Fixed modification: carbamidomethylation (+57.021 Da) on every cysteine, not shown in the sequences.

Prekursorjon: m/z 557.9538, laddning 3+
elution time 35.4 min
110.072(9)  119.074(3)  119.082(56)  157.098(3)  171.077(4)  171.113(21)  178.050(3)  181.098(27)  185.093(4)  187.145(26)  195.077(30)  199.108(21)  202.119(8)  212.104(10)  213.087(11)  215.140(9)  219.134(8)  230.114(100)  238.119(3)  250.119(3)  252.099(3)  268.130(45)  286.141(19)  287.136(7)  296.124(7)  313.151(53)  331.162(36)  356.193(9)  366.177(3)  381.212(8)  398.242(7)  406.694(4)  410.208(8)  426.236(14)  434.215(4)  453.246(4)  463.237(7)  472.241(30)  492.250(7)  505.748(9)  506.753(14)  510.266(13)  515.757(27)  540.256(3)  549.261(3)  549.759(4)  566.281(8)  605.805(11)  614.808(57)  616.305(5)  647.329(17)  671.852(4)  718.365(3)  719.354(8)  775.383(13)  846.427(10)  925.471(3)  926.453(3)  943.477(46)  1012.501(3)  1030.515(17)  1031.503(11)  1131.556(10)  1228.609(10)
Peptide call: TQTLPTSPAGAHGPHSL [very high, 99%]
PTMs: none
Calculated monoisotopic mass: 1670.8376 Da
Precursor mass error: +1.2 ppm
Species: Homo sapiens
Peak identities:
ion	m/z
b2	230.114
y13²⁺	614.808
b3-H2O	313.151
y10	943.477
int. PTS-H2O	268.130
b3	331.162
y10²⁺	472.241
int. PT-H2O	181.098
y11²⁺	515.757
int. TL-CO	187.145
int. PT-CO	171.113
int. PT	199.108
int. PTS	286.141
y11	1030.515
y6	647.329
b4-H2O	426.236
y11-H2O²⁺	506.753
y5	510.266
y8	775.383
b2-NH3	213.087
y13-H2O²⁺	605.805
y12	1131.556
b2-H2O	212.104
y9	846.427
y13	1228.609
y3	356.193
int. TL	215.140
immonium H	110.072
y12²⁺	566.281
a2	202.119
y2	219.134
y10-H2O²⁺	463.237
y4	453.246
int. SP	185.093
int. PAGAH	434.215
int. SP-CO	157.098
y11-H2O	1012.501
y10-H2O	925.471
y7	718.365

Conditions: The sample under study is from Homo sapiens. The fragments were produced by HCD.